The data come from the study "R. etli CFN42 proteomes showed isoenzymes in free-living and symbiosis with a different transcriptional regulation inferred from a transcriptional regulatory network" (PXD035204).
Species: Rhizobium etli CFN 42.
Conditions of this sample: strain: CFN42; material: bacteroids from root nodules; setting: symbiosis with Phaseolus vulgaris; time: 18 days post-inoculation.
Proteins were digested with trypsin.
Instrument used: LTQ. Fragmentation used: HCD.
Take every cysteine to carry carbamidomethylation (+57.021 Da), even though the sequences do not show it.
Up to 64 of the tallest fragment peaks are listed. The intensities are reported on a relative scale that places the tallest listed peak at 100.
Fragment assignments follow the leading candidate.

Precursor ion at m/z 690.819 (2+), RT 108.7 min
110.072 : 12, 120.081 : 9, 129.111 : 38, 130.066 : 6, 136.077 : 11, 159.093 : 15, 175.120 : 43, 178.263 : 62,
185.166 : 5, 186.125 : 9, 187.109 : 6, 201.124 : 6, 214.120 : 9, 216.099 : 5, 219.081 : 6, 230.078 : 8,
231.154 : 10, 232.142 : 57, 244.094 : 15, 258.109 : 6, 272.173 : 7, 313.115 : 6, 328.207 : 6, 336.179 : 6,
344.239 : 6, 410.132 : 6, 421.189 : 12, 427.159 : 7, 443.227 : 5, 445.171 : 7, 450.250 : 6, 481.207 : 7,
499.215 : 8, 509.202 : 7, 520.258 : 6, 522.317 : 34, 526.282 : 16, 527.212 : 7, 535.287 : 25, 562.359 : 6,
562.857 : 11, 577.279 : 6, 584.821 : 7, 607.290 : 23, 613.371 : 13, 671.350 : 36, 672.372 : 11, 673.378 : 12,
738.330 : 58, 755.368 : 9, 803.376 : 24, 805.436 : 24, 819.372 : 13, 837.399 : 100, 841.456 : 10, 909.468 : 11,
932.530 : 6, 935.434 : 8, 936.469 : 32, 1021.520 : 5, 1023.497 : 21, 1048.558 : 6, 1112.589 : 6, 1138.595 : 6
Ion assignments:
mz,ion
175.120,y1 +R
421.189,y3 +MD
520.258,y4 +V
607.290,y5 +S
738.330,y6 +M
837.399,y7 +V
936.469,y8 +V
1023.497,y9 +S
244.094,b3 +GAD
445.171,b5 +NS
427.159,b5-H2O
527.212,b6-NH3
216.099,a3
Top hit: GADNSVVMSVMDR
Confidence: high
PTMs: none
Elemental formula: C54H93N17O21S2
Calculated monoisotopic mass: 1379.6173 Da
Bond coverage: 9 of 12
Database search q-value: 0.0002
Protein match: histidine kinase (RHE_CH02412, Q2K7J6)
Position in protein: 363-375
Order not fixed by the main ion series: G1-D3, M11-D12